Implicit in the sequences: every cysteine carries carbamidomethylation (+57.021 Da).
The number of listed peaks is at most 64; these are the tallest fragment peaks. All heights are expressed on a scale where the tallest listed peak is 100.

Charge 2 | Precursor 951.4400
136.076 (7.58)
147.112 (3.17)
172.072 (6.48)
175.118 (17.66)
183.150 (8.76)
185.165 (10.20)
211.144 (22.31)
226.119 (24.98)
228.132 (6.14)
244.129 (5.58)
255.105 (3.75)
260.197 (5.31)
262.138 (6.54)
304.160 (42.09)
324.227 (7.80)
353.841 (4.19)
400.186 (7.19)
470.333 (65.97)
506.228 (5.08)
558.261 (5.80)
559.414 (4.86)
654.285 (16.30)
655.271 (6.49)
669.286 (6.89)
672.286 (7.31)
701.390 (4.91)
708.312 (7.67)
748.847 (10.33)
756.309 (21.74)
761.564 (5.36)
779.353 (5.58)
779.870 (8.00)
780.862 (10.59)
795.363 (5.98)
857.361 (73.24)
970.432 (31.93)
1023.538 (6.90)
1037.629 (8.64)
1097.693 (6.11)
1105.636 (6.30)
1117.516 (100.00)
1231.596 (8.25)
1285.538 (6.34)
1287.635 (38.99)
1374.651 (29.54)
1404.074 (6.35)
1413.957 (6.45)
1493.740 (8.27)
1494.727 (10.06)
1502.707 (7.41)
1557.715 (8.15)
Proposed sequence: INGDQSGIFITSYSDER, probability 90%
PTMs: none
Elemental formula: C81H124N22O31
Monoisotopic mass: 1900.8803 Da
Matched intensity: 57%
Protein: Alanine/arginine aminopeptidase (AAP1, P37898)
Protein positions: 520-536
Taxon: Saccharomyces cerevisiae
Neutral mass: 1900.865 Da
Fragment assignments: 1117.516 is y9, 857.361 is y7, 304.160 is y2, 1287.635 is y11, 970.432 is y8, 1374.651 is y12, 756.309 is y6, 175.118 is y1, 654.285 is b7-H2O, 136.076 is Imm-Y, 1502.707 is y13, 672.286 is b7, 400.186 is b4, 669.286 is y5, 655.271 is b7-NH3, 172.072 is NG internal, 228.132 is b2, 506.228 is y4

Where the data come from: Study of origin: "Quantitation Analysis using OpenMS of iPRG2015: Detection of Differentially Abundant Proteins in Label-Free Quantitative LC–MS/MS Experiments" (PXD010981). The sample derives from Saccharomyces cerevisiae. Recorded for this sample: strain: S288c (ATCC 204508); material: tryptic digest of whole cells with spiked-in protein digests; spike-in mixture: sample 1. Digest: trypsin. Instrument = Q Exactive; fragmentation = HCD.